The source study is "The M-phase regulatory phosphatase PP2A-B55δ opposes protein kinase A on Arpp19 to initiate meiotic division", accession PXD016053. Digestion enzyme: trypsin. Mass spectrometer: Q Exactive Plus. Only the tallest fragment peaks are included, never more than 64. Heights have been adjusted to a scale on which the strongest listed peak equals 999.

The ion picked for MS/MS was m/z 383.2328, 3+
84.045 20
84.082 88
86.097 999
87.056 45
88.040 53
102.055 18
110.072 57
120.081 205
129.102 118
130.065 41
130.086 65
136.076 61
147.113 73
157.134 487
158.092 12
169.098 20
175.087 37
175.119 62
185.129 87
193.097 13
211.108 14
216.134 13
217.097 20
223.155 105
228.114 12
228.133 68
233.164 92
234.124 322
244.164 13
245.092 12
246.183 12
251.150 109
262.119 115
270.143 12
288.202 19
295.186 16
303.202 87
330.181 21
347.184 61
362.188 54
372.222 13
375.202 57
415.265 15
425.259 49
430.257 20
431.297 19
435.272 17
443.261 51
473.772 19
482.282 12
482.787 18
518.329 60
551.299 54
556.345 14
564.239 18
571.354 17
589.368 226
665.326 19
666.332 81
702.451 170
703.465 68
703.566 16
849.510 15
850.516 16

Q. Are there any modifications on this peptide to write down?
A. The answer is no.

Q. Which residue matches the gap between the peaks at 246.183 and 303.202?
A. The gap comes to 57.019. The residue that fits is glycine (G), residue mass 57.021.

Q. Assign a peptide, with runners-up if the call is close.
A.
  ALNFIASKGVK	0.99

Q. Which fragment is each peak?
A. 84.082 [K-NH3 immonium] | 86.097 [L/I immonium] | 87.056 [N immonium] | 120.081 [F immonium] | 129.102 [y1-H2O+] | 130.086 [y1-NH3+] | 147.113 [y1+] | 157.134 [a2+] | 185.129 [b2+] | 216.134 [internal-SK] | 228.133 [internal-LN] | 234.124 [internal-NF-CO] | 246.183 [y2+] | 262.119 [internal-NF] | 295.186 [y6++] | 303.202 [y3+] | 372.222 [internal-SKGV] | 375.202 [internal-LNF] | 425.259 [y8++] | 431.297 [y4+] | 473.772 [y9-NH3++] | 482.282 [y9++] | 518.329 [y5+] | 571.354 [y6-H2O+] | 589.368 [y6+] | 702.451 [y7+] | 849.510 [y8+]

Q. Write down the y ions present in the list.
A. y1, y2, y3, y4, y5, y6, y7, y8 and y9.

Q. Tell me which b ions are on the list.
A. b2.

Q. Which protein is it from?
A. Uncharacterized protein LOC431885 isoform X1 (actn1.S, A0A8J0TMH9), residues 94 to 104; number of other genes with the same peptide: 1.